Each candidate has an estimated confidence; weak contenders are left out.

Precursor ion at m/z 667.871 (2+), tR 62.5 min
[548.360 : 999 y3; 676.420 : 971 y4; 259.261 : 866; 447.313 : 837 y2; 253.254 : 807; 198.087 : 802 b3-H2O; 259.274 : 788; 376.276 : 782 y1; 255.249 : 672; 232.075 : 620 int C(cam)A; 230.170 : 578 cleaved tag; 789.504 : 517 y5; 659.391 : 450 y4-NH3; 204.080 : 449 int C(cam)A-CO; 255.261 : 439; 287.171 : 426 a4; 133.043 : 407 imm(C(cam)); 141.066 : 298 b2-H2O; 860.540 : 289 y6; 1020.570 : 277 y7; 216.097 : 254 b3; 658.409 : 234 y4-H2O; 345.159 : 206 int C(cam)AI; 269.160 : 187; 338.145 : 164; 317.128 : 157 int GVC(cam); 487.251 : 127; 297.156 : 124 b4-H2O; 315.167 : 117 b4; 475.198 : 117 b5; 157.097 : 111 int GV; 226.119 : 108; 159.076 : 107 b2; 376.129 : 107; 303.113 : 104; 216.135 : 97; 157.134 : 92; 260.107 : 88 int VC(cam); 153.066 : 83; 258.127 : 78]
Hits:
1) ASGVC(cam)AIQTAK(tmt): very strong
Molecular formula: C53[13C]4H100N15[15N]O18S
Theoretical neutral mass: 1333.7227 Da
Explained intensity: 68%
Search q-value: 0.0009
Taxon: Mytilus galloprovincialis
Observed mass: 1333.727 Da

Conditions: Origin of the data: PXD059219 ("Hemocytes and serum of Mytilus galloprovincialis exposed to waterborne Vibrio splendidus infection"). Sampled organism(s): Mytilus galloprovincialis. The protein sample was treated with trypsin for digestion. Instrument = LTQ Orbitrap Elite.